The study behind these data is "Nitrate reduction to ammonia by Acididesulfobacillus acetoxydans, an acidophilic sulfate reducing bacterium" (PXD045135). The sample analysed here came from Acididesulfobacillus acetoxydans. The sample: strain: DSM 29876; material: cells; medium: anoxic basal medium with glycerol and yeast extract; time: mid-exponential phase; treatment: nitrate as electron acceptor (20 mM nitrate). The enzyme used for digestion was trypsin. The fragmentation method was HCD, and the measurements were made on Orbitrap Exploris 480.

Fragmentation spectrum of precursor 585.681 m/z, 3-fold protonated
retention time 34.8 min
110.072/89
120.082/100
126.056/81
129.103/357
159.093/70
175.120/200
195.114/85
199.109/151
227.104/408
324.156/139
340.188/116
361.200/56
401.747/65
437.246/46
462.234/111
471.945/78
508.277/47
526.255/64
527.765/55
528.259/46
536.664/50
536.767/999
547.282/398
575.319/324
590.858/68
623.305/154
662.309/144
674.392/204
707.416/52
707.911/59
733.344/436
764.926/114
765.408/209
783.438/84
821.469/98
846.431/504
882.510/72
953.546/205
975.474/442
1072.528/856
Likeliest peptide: ILDLRGDVAKVLESAR
Chance of being right: 99%
Modifications: none; Calculated mass: 1754.0050 Da; Explained intensity: 22%; Protein match: Isoleucine--tRNA ligase (ileS, A0A8S0W560); Residues: 803-818; Taxon: Acididesulfobacillus acetoxydans; Precursor neutral mass: 1754.021 Da; Order taken from the database: L4-D7, E13-A15
Peak identities:
y(5)	575.319
b(9)	953.546
y(6)	674.392
y(1)	175.120
y(14)++	764.926
y(4)	462.234
y(15)++	821.469
b(7)	783.438
y(13)+++	471.945
b(8)	882.510
b(11)++	590.858
y(7)++	401.747
y(13)++ isotope	707.911
y(13)++	707.416